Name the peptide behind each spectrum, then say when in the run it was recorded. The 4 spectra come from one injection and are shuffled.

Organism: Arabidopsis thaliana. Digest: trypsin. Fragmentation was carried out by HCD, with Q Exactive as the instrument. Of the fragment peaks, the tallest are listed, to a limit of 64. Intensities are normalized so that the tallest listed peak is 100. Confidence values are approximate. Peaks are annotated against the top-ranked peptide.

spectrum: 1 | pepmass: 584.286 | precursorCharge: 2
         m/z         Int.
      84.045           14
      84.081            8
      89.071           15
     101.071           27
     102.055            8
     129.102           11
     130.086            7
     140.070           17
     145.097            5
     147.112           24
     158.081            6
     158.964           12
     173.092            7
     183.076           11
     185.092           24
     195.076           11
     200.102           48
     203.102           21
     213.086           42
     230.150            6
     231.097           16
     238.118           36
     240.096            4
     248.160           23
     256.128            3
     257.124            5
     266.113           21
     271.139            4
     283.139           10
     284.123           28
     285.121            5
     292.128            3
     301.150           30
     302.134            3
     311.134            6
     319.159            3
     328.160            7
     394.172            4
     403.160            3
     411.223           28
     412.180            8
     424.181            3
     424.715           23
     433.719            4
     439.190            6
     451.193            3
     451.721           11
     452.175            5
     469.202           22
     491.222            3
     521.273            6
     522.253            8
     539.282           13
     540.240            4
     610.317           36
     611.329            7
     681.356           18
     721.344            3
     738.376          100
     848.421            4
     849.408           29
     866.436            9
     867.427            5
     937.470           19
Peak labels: y1 at 147.112, y2 at 248.160, y3 at 411.223, y4 at 539.282, y5 at 610.317, y6 at 681.356, y7 at 738.376, y8 at 866.436, y8 2+ at 433.719, y9 at 937.470, b2 at 231.097, b3 at 302.134, y1-H2O at 129.102, y1-NH3 at 130.086, y2-H2O at 230.150, y4-H2O at 521.273, y4-NH3 at 522.253, y7-NH3 at 721.344, y8-H2O at 848.421, y8-NH3 at 849.408, y8-H2O 2+ at 424.715, b2-H2O at 213.086, b3-H2O at 284.123, b4-H2O at 412.180, b5-H2O at 469.202, b6-H2O at 540.240, a1 at 102.055, a2 at 203.102, int. TA-CO at 145.097, int. TA at 173.092, int. AQ at 200.102, int. AQG at 257.124, int. AAQ at 271.139, int. TAQ-H2O at 283.139, int. QY at 292.128, int. TAQ at 301.150, int. AQGA at 328.160, E-H2O immonium at 84.045, K-NH3 immonium at 84.081, Q immonium at 101.071
Interpretation: ETAQGAAQYTK 0.99
Elution time: 32.9 minutes

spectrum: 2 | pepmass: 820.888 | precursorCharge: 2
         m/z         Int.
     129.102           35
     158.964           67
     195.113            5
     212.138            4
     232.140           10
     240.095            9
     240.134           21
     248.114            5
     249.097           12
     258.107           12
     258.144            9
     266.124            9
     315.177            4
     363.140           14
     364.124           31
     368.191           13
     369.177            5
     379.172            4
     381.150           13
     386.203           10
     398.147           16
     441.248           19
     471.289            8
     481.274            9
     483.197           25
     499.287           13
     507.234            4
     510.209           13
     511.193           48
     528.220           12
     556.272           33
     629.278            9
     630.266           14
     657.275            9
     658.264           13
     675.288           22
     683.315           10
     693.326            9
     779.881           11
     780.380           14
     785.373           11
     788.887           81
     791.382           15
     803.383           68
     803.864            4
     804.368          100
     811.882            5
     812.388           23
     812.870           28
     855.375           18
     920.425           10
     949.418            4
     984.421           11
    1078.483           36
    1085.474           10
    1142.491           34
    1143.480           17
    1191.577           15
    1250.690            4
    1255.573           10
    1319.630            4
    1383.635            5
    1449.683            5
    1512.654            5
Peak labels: y2 at 232.140, y3 at 379.172, y4 at 507.234, y7 at 855.375, y8 at 984.421, y9 at 1085.474, y10 at 1142.491, y11 at 1255.573, y12 at 1383.635, y13 at 1512.654, b2 at 258.144, b3 at 386.203, b4 at 499.287, y3-CH4SO at 315.177, y7-CH4SO at 791.382, y8-CH4SO at 920.425, y10-CH4SO at 1078.483, y11-CH4SO at 1191.577, y12-CH4SO at 1319.630, y12-H2O 2+ at 683.315, b2-H2O at 240.134, b3-H2O at 368.191, b3-NH3 at 369.177, b4-H2O at 481.274, a4 at 471.289, parent-CH4SO 2+ at 788.887, parent-H2O 2+ at 811.882, parent-NH3 2+ at 812.388
Interpretation: KEQLGTEGYQQM[Oxidation]GR 0.99
Elution time: 38.3 minutes

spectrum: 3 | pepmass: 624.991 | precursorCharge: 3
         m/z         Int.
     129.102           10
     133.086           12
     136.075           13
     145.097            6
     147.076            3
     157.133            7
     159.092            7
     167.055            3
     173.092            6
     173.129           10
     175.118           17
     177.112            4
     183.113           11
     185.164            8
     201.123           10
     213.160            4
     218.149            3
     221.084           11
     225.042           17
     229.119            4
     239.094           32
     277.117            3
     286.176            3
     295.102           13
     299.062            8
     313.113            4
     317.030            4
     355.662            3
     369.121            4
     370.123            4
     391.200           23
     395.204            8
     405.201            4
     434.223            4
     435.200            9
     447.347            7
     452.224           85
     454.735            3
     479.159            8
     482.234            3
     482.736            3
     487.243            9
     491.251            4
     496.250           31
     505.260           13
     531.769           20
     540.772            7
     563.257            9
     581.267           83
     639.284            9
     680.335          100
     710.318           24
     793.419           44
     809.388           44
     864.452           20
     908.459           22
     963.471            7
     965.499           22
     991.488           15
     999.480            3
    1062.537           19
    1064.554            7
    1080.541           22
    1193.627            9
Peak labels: y1 at 175.118, y3 at 395.204, y4 at 452.224, y5 at 581.267, y6 at 680.335, y7 at 793.419, y8 at 864.452, y9 at 965.499, y10 at 1064.554, b7 at 639.284, b8 at 710.318, b8 2+ at 355.662, b9 at 809.388, b9 2+ at 405.201, b10 at 908.459, b10 2+ at 454.735, b11 2+ at 505.260, b12 at 1080.541, b12 2+ at 540.772, b13 at 1193.627, y4-NH3 at 435.200, y5-H2O at 563.257, b11-H2O at 991.488, b11-H2O 2+ at 496.250, b12-H2O at 1062.537, b12-H2O 2+ at 531.769, int. TA-CO at 145.097, int. TA at 173.092, int. VT-CO at 173.129, int. VT-H2O at 183.113, int. IV-CO at 185.164, int. VT at 201.123, int. IV at 213.160, int. VE at 229.119, int. TAI at 286.176, Y immonium at 136.075
Interpretation: SGSQAAHAVVTAIVEGGYR 0.99
Elution time: 113.0 minutes

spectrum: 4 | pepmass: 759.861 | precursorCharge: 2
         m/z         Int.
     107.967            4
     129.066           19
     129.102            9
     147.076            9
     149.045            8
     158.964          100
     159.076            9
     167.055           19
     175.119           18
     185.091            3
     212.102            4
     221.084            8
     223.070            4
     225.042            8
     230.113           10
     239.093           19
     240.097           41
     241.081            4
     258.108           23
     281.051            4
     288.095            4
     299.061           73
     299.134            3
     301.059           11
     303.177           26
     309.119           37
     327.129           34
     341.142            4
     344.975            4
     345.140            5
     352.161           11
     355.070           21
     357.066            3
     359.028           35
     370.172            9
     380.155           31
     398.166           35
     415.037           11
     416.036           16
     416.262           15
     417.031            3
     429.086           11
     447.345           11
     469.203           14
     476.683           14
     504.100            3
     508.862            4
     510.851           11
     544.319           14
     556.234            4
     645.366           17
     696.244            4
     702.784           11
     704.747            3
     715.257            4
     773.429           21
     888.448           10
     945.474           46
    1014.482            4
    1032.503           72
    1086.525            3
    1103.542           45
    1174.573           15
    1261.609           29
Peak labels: y1 at 175.119, y2 at 303.177, y3 at 416.262, y4 at 544.319, y5 at 645.366, y6 at 773.429, y7 at 888.448, y8 at 945.474, y9 at 1032.503, y10 at 1103.542, y11 at 1174.573, y12 at 1261.609, b2 at 258.108, b3 at 345.140, y10-NH3 at 1086.525, b2-H2O at 240.097, b2-NH3 at 241.081, b3-H2O at 327.129, b4-H2O at 398.166, b5-H2O at 469.203, b6-H2O at 556.234, a2 at 230.113, int. SA at 159.076
Interpretation: EQSAASGDQTQIQR 0.99
Elution time: 34.7 minutes